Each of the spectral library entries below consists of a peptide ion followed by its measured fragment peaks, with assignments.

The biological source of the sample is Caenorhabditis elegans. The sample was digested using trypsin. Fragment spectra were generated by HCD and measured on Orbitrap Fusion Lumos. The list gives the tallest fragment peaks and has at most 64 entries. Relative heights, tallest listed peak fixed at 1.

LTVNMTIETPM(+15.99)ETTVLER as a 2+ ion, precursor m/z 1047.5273
110.407	0.094
116.376	0.177
116.384	0.159
135.854	0.111
136.388	0.115
143.812	0.124
174.160	0.138
175.119	0.242 (y_1+)
175.793	0.127
178.251	0.338
197.128	0.157 (b_2-H2O+)
215.139	0.164 (b_2+)
224.144	0.142
296.194	0.229 (b_3-H2O+)
298.107	0.172
304.161	0.185 (y_2+)
310.052	0.171
329.128	0.232
355.124	0.146
442.210	0.257
512.221	0.164
617.354	0.215 (y_5+)
625.303	0.176
642.321	0.184 (b_6-H2O+)
659.418	0.165
718.405	0.194 (y_6+)
788.408	0.301
1006.950	0.192
1025.411	0.229
1027.534	1.000 (y_9-CH4SO+)
1028.220	0.178
1028.552	0.257
1038.409	0.428
1084.577	0.192
1091.528	0.977 (y_9+)
1128.585	0.641 (y_10-CH4SO+)
1192.570	0.558 (y_10+)
1257.619	0.921 (y_11-CH4SO+)
1305.625	0.367
1321.612	0.872 (y_11+)
1370.697	0.617
1434.703	0.464 (y_12+)
1471.751	0.639 (y_13-CH4SO+)
1535.757	0.250 (y_13+)
Certainty: confident

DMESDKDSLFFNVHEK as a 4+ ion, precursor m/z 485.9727
120.081	0.410 (immonium F)
129.102	0.072 (y_1-H2O+)
130.086	0.042 (y_1-NH3+)
136.076	0.080
140.071	0.047
147.113	0.071 (y_1+)
153.066	0.041
171.076	0.287
185.092	0.091
201.123	0.039
203.102	0.065
213.087	0.065
219.080	0.336 (a_2+)
229.119	0.100
235.108	0.194
246.182	0.058
247.076	0.058 (b_2+)
267.110	0.046
267.149	0.062
276.156	0.055 (y_2+)
280.166	0.051
299.139	0.056
308.161	0.062
326.171	0.042
387.201	0.075 (y_6++)
395.195	0.071
413.213	0.178 (y_3+)
416.736	0.047
425.744	1.000
441.199	0.137
460.714	0.138
461.232	0.039
466.251	0.051
480.224	0.056 (internal NVHE)
492.222	0.056
496.323	0.043
499.280	0.123
512.284	0.092 (y_4+)
543.775	0.039
556.784	0.054
557.222	0.063
565.789	0.060
605.308	0.083
609.294	0.052
626.327	0.194 (y_5+)
627.319	0.058
628.291	0.040
638.313	0.042
644.255	0.065
646.305	0.051
647.316	0.082
662.261	0.043
696.403	0.068
704.375	0.075
739.324	0.038
753.425	0.300
756.366	0.038 (y_6-NH3+)
757.344	0.100
773.395	0.268 (y_6+)
775.362	0.063
807.440	0.038
850.479	0.352
908.325	0.040 (b_8+)
920.463	0.136 (y_7+)
Certainty: confident

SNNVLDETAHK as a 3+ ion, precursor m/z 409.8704
110.071	0.204 (immonium H)
115.051	0.138
120.081	0.124
129.102	0.887 (y_1-H2O+)
130.086	0.133 (y_1-NH3+)
147.113	0.217 (y_1+)
157.062	0.118
173.129	0.186
175.120	0.361
178.240	0.150
178.254	0.131
184.073	0.127 (b_2-H2O+)
185.056	0.256 (b_2-NH3+)
185.165	0.119
186.124	0.445
187.144	0.204
202.083	0.531 (b_2+)
214.119	0.226
217.083	0.122
226.119	0.131
229.002	0.456
245.078	0.128
245.129	0.113
247.013	0.151
254.115	0.147
262.151	0.198
266.162	0.232 (y_2-H2O+)
271.027	0.226
272.030	0.395
272.124	0.192
284.173	0.379 (y_2+)
307.668	0.189
311.135	0.110
316.125	0.147 (b_3+)
353.147	0.269
355.209	0.211 (y_3+)
377.729	0.107
389.216	0.135
401.225	0.162
404.230	0.375
415.243	0.154
456.261	0.173 (y_4+)
457.256	0.124
504.284	0.252
517.278	0.184
519.792	0.122
522.301	0.126
554.225	0.123
559.320	0.149
567.290	0.226 (y_5-H2O+)
585.305	0.221 (y_5+)
604.303	0.142
614.330	1.000
619.308	0.536
682.315	0.175 (y_6-H2O+)
700.329	0.757 (y_6+)
705.381	0.137
706.342	0.847
742.431	0.141
743.419	0.128
744.407	0.130
785.384	0.171
813.413	0.461 (y_7+)
872.411	0.131
Certainty: confident